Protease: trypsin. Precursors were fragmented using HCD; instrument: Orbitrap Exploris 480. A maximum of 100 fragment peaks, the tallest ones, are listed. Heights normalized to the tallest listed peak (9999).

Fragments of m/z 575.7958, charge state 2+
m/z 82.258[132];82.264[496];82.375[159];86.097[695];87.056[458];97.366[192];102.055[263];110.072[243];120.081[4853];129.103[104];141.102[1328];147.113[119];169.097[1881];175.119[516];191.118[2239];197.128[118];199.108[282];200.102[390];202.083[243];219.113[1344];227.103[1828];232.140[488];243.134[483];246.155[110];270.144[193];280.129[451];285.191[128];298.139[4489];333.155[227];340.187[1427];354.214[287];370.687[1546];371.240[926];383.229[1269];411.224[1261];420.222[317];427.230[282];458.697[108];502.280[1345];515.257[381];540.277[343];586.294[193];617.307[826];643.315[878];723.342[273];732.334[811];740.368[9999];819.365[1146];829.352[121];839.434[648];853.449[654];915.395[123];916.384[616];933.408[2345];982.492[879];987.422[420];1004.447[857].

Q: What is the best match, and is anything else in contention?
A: APELPGAGPEGR - firm

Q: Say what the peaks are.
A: 175.119: y1; 232.140: y2; 515.257: y5; 586.294: y6; 643.315: y7; 740.368: y8; 370.687: y8++; 853.449: y9; 427.230: y9++; 982.492: y10; 540.277: y11++; 169.097: b2; 298.139: b3; 411.224: b4; 723.342: y8-NH3; 280.129: b3-H2O; 141.102: a2; 270.144: a3; 383.229: a4; 199.108: PE-CO internal; 227.103: PE internal; 243.134: EL internal; 340.187: PEL internal; 86.097: imm L/I; 102.055: imm E
Looks chimeric with: FANSDDMPVR (2+), giving 219.113: b2; 333.155: b3; 371.240: y3; 502.280: y4; 617.307: y5; 732.334: y6; 819.365: y7; 933.408: y8; 1004.447: y9